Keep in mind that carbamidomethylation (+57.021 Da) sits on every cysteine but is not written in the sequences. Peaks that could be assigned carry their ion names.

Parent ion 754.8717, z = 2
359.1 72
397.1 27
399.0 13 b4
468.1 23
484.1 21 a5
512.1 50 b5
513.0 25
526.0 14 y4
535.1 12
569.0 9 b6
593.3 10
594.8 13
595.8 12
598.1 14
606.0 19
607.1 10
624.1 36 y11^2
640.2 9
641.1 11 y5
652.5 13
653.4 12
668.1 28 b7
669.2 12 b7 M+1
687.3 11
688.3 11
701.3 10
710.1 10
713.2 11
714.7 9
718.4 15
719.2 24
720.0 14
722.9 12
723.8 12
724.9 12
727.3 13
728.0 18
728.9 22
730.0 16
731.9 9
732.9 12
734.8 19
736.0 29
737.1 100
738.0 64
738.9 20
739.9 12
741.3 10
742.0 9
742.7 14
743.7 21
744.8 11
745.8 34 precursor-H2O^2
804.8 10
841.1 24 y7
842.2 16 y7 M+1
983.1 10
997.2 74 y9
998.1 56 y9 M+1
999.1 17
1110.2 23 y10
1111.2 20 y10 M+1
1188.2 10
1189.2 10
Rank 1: GFGHIGVTVDDTYK
Match probability: 99%
Mods: none | Elemental formula: C68H101N17O22 | Theoretical neutral mass: 1507.7307 Da | Matched intensity: 34% | Bond coverage: 7 of 13

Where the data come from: The peptides come from proteins digested with trypsin. The peptide ions were fragmented by CID. Fragment tolerance: 0.5 m/z.